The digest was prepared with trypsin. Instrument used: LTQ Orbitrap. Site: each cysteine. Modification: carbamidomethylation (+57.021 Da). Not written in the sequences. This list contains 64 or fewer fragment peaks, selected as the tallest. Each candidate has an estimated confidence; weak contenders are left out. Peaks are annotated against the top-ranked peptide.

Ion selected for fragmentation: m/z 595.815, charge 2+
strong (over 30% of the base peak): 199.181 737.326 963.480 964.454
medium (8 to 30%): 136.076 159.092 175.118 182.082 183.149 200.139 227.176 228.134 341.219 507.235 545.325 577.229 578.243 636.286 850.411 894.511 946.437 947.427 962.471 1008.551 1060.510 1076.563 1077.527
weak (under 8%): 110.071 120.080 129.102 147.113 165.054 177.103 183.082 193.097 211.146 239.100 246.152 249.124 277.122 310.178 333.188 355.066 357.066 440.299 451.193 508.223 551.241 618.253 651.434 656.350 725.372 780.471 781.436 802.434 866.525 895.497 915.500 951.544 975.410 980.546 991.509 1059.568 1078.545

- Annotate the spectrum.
  175.118 y1 | 507.235 y4 | 636.286 y5 | 737.326 y6 | 850.411 y7 | 964.454 y8 | 1077.527 y9 | 227.176 b2 | 341.219 b3 | 946.437 y8-H2O | 947.427 y8-NH3 | 1060.510 y9-NH3 | 199.181 a2 | 200.139 internal LN-CO | 228.134 internal LN

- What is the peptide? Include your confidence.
  1. ILNLTECTAR	confident